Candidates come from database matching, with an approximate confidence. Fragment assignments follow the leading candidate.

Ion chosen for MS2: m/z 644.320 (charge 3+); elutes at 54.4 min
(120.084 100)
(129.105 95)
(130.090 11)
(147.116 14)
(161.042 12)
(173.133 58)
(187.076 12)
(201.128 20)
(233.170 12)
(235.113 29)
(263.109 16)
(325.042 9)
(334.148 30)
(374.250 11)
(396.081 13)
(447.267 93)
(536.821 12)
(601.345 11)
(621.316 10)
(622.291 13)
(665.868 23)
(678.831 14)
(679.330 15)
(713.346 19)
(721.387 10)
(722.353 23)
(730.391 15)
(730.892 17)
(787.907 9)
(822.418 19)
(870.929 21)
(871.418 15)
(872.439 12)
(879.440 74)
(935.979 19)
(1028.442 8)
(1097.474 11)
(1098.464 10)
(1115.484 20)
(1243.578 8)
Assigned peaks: none made
Leading candidate: [Acetyl]-LNSDEEEDRVSLQNLK [60%]
Precursor neutral mass: 1929.938 Da

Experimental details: Biological source: Homo sapiens. How were the ions fragmented? By HCD.